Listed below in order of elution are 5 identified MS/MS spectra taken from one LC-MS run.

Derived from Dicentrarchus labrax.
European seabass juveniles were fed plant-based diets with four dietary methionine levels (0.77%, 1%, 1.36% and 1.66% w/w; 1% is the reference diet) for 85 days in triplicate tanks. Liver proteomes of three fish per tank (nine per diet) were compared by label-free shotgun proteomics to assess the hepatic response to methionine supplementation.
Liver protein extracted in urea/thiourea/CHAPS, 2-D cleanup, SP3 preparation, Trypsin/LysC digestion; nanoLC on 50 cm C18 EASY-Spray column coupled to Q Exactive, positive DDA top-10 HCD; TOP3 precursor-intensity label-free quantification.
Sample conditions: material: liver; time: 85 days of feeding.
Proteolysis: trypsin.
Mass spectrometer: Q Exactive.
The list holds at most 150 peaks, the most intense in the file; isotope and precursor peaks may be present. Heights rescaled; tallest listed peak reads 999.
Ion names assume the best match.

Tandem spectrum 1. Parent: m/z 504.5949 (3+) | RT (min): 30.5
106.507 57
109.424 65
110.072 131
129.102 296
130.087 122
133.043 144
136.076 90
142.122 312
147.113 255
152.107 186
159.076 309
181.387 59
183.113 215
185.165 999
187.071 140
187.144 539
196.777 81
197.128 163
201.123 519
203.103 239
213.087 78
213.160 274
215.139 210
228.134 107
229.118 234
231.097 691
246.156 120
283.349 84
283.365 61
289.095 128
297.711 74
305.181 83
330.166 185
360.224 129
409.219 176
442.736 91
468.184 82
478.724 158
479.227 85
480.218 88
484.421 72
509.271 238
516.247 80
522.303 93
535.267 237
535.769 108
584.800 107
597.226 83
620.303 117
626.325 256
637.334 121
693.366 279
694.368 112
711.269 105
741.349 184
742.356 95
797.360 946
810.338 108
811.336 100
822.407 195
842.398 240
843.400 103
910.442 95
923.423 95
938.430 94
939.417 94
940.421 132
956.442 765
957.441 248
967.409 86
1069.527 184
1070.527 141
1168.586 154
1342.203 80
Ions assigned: 147.113 -> y1+ +K, 360.224 -> y3+ +NV, 626.325 -> y5+ +HE, 741.349 -> y6+ +D, 842.398 -> y7+ +T, 956.442 -> y8+ +N, 478.724 -> y8++, 1069.527 -> y9+ +I, 535.267 -> y9++, 1168.586 -> y10+ +V, 584.800 -> y10++, 215.139 -> b2+ +LT, 129.102 -> y1-H2O+, 130.087 -> y1-NH3+, 938.430 -> y8-H2O+, 939.417 -> y8-NH3+, 197.128 -> b2-H2O+, 187.144 -> a2+, 330.166 -> internal-TEV, 468.184 -> internal-NTDH, 480.218 -> internal-HENV, 110.072 -> immonium H, 479.227 -> y8++ M+1, 535.769 -> y9++ M+1, 742.356 -> y6+ M+1, 843.400 -> y7+ M+1, 957.441 -> y8+ M+1, 1070.527 -> y9+ M+1
Candidate sequences:
1. LTEVINTDHENVK, probability 99%
Mods: none
Calculated monoisotopic mass: 1510.7627 Da
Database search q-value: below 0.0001
Apparently also in the isolation window: VIC[+57.0215]QGFTGK/2 at m/z 505.26, with 213.160 -> b2+, 305.181 -> y3+, 509.271 -> y5+, 637.334 -> y6+, 797.360 -> y7+, 910.442 -> y8+

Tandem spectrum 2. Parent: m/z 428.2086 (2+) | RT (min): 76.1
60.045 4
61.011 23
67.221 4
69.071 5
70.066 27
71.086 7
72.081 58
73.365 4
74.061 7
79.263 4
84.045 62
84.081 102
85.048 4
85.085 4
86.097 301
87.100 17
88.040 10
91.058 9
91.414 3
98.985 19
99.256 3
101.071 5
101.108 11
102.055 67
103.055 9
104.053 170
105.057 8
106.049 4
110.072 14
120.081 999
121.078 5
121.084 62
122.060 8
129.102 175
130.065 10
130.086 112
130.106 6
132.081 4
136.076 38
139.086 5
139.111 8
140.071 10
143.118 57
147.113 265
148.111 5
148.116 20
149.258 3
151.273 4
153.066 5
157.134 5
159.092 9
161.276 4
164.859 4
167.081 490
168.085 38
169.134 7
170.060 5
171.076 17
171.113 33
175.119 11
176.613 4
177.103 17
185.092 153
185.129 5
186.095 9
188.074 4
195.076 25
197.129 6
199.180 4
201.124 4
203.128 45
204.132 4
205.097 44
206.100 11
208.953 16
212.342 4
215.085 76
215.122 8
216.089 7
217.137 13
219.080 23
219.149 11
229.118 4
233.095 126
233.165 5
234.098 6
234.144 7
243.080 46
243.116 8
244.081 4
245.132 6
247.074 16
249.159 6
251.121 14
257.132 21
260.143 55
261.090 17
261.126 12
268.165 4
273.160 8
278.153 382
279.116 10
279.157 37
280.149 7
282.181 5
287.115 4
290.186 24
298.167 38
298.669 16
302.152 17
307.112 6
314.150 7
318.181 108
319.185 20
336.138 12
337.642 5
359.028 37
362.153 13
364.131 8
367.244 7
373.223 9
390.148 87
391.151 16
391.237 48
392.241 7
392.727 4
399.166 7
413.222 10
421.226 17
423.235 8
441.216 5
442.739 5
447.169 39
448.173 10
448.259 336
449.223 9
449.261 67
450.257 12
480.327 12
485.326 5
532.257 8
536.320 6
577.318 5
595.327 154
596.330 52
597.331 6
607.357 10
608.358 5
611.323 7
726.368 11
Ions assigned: 147.113 -> y1+ +K, 278.153 -> y2+ +M, 391.237 -> y3+ +I, 448.259 -> y4+ +G, 595.327 -> y5+ +F, 298.167 -> y5++, 726.368 -> y6+ +M, 261.090 -> b2+ +EM, 129.102 -> y1-H2O+, 130.086 -> y1-NH3+, 260.143 -> y2-H2O+, 261.126 -> y2-NH3+, 243.080 -> b2-H2O+, 390.148 -> b3-H2O+, 447.169 -> b4-H2O+, 102.055 -> a1+, 233.095 -> a2+, 143.118 -> internal-GI-CO, 171.113 -> internal-GI, 177.103 -> internal-FG-CO, 205.097 -> internal-FG, 217.137 -> internal-IM-CO, 245.132 -> internal-IM, 251.121 -> internal-MF-CO, 279.116 -> internal-MF, 302.152 -> internal-GIM, 318.181 -> internal-FGI, 336.138 -> internal-MFG, 449.223 -> internal-MFGI, 84.045 -> immonium E-H2O, 84.081 -> immonium K-NH3, 86.097 -> immonium L/I, 101.108 -> immonium K, 104.053 -> immonium M, 120.081 -> immonium F, 85.048 -> immonium E-H2O M+1, 85.085 -> immonium K-NH3 M+1, 87.100 -> immonium L/I M+1, 105.057 -> immonium M M+1, 121.084 -> immonium F M+1, 130.106 -> y1-H2O+ M+1, 148.116 -> y1+ M+1, 206.100 -> internal-FG M+1, 234.098 -> a2+ M+1, 244.081 -> b2-H2O+ M+1, 279.157 -> y2+ M+1, 298.669 -> y5++ M+1, 319.185 -> internal-FGI M+1, 391.151 -> b3-H2O+ M+1, 392.241 -> y3+ M+1, 448.173 -> b4-H2O+ M+1, 449.261 -> y4+ M+1, 596.330 -> y5+ M+1, 597.331 -> y5+ M+2
Candidate sequences:
1. EMFGIMK, probability 99%
Mods: none
Calculated monoisotopic mass: 854.4030 Da
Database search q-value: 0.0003

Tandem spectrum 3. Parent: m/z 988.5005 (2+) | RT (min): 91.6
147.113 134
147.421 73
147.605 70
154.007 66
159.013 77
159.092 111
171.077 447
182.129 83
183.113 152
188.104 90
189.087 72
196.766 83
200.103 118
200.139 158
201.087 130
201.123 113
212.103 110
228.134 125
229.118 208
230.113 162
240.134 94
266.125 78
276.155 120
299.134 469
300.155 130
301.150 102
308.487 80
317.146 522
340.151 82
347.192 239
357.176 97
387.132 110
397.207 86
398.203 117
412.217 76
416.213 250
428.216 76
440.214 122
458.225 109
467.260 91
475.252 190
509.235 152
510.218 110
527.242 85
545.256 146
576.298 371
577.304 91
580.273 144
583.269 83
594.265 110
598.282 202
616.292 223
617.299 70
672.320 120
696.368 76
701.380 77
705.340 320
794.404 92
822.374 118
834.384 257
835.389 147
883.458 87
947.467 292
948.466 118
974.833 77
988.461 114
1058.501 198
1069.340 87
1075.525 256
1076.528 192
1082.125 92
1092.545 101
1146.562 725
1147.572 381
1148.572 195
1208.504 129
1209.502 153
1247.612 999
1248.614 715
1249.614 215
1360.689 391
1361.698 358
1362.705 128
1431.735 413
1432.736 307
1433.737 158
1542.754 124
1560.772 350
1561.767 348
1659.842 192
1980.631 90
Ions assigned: 147.113 -> y1+ +K, 276.155 -> y2+ +E, 347.192 -> y3+ +A, 475.252 -> y4+ +Q, 576.298 -> y5+ +T, 705.340 -> y6+ +E, 834.384 -> y7+ +E, 947.467 -> y8+ +L, 1075.525 -> y9+ +Q, 1146.562 -> y10+ +A, 1247.612 -> y11+ +T, 1360.689 -> y12+ +L, 1431.735 -> y13+ +A, 1560.772 -> y14+ +E, 1659.842 -> y15+ +V, 189.087 -> b2+ +ST, 317.146 -> b3+ +Q, 416.213 -> b4+ +V, 545.256 -> b5+ +E, 616.292 -> b6+ +A, 458.225 -> y4-NH3+, 1058.501 -> y9-NH3+, 1542.754 -> y14-H2O+, 171.077 -> b2-H2O+, 299.134 -> b3-H2O+, 398.203 -> b4-H2O+, 527.242 -> b5-H2O+, 598.282 -> b6-H2O+, 883.458 -> b9-H2O+, 200.103 -> internal-AQ, 200.139 -> internal-QV-CO, 201.087 -> internal-EA, 201.123 -> internal-VE-CO, 212.103 -> internal-TQ-H2O, 228.134 -> internal-QV, 229.118 -> internal-VE, 230.113 -> internal-TQ, 300.155 -> internal-VEA, 301.150 -> internal-TAQ, 357.176 -> internal-QVE, 428.216 -> internal-QVEA, 577.304 -> y5+ M+1, 617.299 -> b6+ M+1, 835.389 -> y7+ M+1, 948.466 -> y8+ M+1, 1076.528 -> y9+ M+1, 1147.572 -> y10+ M+1, 1148.572 -> y10+ M+2, 1248.614 -> y11+ M+1, 1249.614 -> y11+ M+2, 1361.698 -> y12+ M+1, 1362.705 -> y12+ M+2, 1432.736 -> y13+ M+1, 1433.737 -> y13+ M+2, 1561.767 -> y14+ M+1
Candidate sequences:
1. STQVEALTAQLEETQAEK, probability 90%
Mods: none
Calculated monoisotopic mass: 1974.9746 Da
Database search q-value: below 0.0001

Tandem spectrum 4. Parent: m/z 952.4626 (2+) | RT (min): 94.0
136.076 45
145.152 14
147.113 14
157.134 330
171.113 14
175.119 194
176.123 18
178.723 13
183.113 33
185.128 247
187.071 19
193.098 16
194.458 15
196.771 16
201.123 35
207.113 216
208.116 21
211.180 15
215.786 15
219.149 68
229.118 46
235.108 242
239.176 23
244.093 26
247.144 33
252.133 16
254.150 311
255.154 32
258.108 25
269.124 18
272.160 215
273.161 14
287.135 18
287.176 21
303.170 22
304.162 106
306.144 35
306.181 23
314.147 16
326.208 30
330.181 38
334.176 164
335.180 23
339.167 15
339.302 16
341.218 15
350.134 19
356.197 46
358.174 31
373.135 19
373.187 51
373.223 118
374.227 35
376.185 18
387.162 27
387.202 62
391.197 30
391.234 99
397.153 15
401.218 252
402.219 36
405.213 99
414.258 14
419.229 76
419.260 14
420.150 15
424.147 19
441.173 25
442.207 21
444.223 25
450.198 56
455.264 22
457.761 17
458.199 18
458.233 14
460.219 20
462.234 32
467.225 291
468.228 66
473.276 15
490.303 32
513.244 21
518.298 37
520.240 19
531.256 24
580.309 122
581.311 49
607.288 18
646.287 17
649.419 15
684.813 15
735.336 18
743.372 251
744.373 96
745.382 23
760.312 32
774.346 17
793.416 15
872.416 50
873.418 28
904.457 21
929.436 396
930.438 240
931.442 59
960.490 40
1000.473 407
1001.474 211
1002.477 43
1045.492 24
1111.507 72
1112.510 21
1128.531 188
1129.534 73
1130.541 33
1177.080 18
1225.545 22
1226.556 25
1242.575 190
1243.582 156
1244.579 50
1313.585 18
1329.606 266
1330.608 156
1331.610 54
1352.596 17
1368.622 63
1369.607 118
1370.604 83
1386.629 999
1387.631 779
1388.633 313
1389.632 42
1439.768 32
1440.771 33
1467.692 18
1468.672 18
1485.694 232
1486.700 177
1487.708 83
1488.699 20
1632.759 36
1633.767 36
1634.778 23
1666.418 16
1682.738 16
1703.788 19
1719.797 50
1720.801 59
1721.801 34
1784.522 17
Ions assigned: 175.119 -> y1+ +R, 304.162 -> y2+ +E, 467.225 -> y3+ +Y, 580.309 -> y4+ +I, 743.372 -> y5+ +Y, 872.416 -> y6+ +E, 929.436 -> y7+ +G, 1000.473 -> y8+ +A, 1128.531 -> y9+ +Q, 1242.575 -> y10+ +N, 1329.606 -> y11+ +S, 1386.629 -> y12+ +G, 1485.694 -> y13+ +V, 1632.759 -> y14+ +F, 1719.797 -> y15+ +S, 185.128 -> b2+ +AI, 272.160 -> b3+ +S, 419.229 -> b4+ +F, 518.298 -> b5+ +V, 904.457 -> b9+, 287.135 -> y2-NH3+, 450.198 -> y3-NH3+, 1111.507 -> y9-NH3+, 1225.545 -> y10-NH3+, 1368.622 -> y12-H2O+, 1369.607 -> y12-NH3+, 684.813 -> y12-H2O++, 1467.692 -> y13-H2O+, 1468.672 -> y13-NH3+, 254.150 -> b3-H2O+, 401.218 -> b4-H2O+, 157.134 -> a2+, 391.234 -> a4+, 490.303 -> a5+, 183.113 -> internal-IS-H2O, 187.071 -> internal-GE, 201.123 -> internal-IS, 207.113 -> internal-SF-CO, 219.149 -> internal-FV-CO, 235.108 -> internal-SF, 247.144 -> internal-FV, 258.108 -> internal-AGE, 314.147 -> internal-NQA, 334.176 -> internal-SFV, 350.134 -> internal-GEY, 358.174 -> internal-VGSN, 387.162 -> internal-GSNQ, 391.197 -> internal-SFVG, 136.076 -> immonium Y, 176.123 -> y1+ M+1, 208.116 -> internal-SF-CO M+1, 255.154 -> b3-H2O+ M+1, 273.161 -> b3+ M+1, 335.180 -> internal-SFV M+1, 402.219 -> b4-H2O+ M+1, 468.228 -> y3+ M+1, 581.311 -> y4+ M+1, 744.373 -> y5+ M+1, 745.382 -> y5+ M+2, 873.418 -> y6+ M+1, 930.438 -> y7+ M+1, 931.442 -> y7+ M+2, 1001.474 -> y8+ M+1, 1002.477 -> y8+ M+2, 1112.510 -> y9-NH3+ M+1, 1129.534 -> y9+ M+1, 1130.541 -> y9+ M+2, 1226.556 -> y10-NH3+ M+1, 1243.582 -> y10+ M+1, 1244.579 -> y10+ M+2, 1330.608 -> y11+ M+1, 1331.610 -> y11+ M+2, 1370.604 -> y12-NH3+ M+1, 1387.631 -> y12+ M+1, 1388.633 -> y12+ M+2, 1389.632 -> y12+ M+3, 1486.700 -> y13+ M+1, 1487.708 -> y13+ M+2, 1488.699 -> y13+ M+3, 1633.767 -> y14+ M+1, 1634.778 -> y14+ M+2, 1720.801 -> y15+ M+1, 1721.801 -> y15+ M+2
Candidate sequences:
1. AISFVGSNQAGEYIYER, probability 99%
Mods: none
Calculated monoisotopic mass: 1902.9112 Da
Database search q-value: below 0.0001

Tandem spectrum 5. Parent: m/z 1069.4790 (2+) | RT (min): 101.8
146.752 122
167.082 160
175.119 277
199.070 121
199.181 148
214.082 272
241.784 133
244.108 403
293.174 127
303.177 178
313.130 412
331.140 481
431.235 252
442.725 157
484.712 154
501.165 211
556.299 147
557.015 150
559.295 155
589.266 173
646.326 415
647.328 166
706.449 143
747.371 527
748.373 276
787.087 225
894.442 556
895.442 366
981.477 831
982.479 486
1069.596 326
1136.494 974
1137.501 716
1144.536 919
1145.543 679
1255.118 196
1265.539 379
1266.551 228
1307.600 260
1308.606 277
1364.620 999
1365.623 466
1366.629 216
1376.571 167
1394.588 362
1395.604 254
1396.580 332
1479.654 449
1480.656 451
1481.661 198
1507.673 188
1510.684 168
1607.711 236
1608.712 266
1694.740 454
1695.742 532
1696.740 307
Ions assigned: 175.119 -> y1+ +R, 303.177 -> y2+ +Q, 431.235 -> y3+ +Q, 559.295 -> y4+ +Q, 646.326 -> y5+ +S, 747.371 -> y6+ +T, 894.442 -> y7+ +F, 981.477 -> y8+ +S, 1144.536 -> y9+ +Y, 1307.600 -> y10+ +Y, 1364.620 -> y11+ +G, 1479.654 -> y12+ +D, 1607.711 -> y13+ +Q, 1694.740 -> y14+ +S, 244.108 -> b2+ +GW, 331.140 -> b3+ +S, 313.130 -> b3-H2O+, 647.328 -> y5+ M+1, 748.373 -> y6+ M+1, 895.442 -> y7+ M+1, 982.479 -> y8+ M+1, 1145.543 -> y9+ M+1, 1308.606 -> y10+ M+1, 1365.623 -> y11+ M+1, 1366.629 -> y11+ M+2, 1480.656 -> y12+ M+1, 1481.661 -> y12+ M+2, 1608.712 -> y13+ M+1, 1695.742 -> y14+ M+1, 1696.740 -> y14+ M+2
Candidate sequences:
1. GWSLSQDGYYSFTSQQQR, probability 99%
Mods: none
Calculated monoisotopic mass: 2136.9501 Da
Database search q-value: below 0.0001